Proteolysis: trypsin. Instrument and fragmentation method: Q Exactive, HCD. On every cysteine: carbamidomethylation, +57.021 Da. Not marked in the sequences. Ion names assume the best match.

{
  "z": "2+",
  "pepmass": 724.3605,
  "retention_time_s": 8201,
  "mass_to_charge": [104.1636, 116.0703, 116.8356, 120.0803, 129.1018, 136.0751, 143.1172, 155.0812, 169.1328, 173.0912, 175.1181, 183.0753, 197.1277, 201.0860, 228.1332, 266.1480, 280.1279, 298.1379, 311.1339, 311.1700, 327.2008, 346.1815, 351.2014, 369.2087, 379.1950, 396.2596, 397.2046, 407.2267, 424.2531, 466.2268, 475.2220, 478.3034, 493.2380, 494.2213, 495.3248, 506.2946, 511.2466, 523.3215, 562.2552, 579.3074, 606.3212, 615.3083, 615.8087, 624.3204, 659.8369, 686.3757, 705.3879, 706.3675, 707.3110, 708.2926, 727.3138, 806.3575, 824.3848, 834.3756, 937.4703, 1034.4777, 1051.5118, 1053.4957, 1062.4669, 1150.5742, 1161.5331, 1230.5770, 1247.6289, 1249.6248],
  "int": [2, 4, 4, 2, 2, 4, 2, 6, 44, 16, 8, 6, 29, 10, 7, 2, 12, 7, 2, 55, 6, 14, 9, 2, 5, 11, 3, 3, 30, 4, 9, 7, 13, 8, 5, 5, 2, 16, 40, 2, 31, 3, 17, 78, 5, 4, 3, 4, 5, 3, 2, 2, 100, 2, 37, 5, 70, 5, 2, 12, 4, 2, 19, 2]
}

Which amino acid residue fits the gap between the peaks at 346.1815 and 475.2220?
The observed gap, 129.0405, agrees with the residue mass of glutamate (E), 129.0426.

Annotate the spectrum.
175.1181 y1; 346.1815 y3; 475.2220 y4; 562.2552 y5; 824.3848 y7; 937.4703 y8; 1051.5118 y9; 1150.5742 y10; 1247.6289 y11; 624.3204 y11^2; 659.8369 y12^2; 201.0860 b2; 298.1379 b3; 397.2046 b4; 511.2466 b5; 707.3110 y6-H2O; 708.2926 y6-NH3; 1034.4777 y9-NH3; 615.3083 y11-H2O^2; 615.8087 y11-NH3^2; 183.0753 b2-H2O; 280.1279 b3-H2O; 379.1950 b4-H2O; 493.2380 b5-H2O; 494.2213 b5-NH3; 606.3212 b6-H2O; 705.3879 b7-H2O; 706.3675 b7-NH3; 173.0912 a2; 369.2087 a4; 169.1328 internal PV-CO; 197.1277 internal PV; 228.1332 internal NL; 311.1700 internal PVN; 327.2008 internal VNL; 424.2531 internal PVNL; 523.3215 internal PVNLV; 136.0751 Imm-Y

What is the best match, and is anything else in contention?
EAPVNLVYSEGNR (99%)